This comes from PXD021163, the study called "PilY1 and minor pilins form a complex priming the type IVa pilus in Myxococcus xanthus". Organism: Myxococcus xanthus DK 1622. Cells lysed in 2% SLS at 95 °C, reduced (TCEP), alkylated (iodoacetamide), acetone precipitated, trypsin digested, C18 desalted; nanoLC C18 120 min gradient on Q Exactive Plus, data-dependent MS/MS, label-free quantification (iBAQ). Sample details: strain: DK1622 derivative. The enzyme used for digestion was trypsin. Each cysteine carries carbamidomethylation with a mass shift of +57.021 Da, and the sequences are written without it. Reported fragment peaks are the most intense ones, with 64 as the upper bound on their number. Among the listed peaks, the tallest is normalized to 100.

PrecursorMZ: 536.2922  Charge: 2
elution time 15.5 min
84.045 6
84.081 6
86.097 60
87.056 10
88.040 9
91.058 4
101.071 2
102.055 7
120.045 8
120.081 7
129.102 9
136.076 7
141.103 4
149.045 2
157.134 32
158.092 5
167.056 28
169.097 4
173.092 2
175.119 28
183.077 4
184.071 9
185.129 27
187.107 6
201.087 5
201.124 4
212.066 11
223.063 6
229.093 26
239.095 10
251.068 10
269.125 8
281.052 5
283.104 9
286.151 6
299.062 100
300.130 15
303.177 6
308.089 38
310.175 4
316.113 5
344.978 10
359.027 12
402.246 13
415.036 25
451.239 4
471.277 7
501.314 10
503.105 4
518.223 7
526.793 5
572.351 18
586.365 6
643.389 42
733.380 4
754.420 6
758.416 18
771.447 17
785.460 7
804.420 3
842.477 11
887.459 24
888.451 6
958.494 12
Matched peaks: 84.045 (Imm-E-H2O), 86.097 (Imm-L/I), 88.040 (Imm-D), 101.071 (Imm-Q), 102.055 (Imm-E), 157.134 (a2), 158.092 (y1-NH3), 175.119 (y1), 185.129 (b2), 286.151 (y2-NH3), 303.177 (y2), 316.113 (internal-AED), 402.246 (y3), 501.314 (y4), 572.351 (y5), 643.389 (y6), 758.416 (y7), 887.459 (y8), 958.494 (y9)
Suggested sequence: LAEDAAVVQR
Match probability: 99%
Formula: C45H78N14O16 | Precursor error: -2.0 ppm | Matched intensity: 40% | Bond coverage: 9 of 9 | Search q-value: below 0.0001 | From protein: Lipoprotein (MXAN_5757, Q1D0C9) | Residues: 39-48 | Taxon: Myxococcus xanthus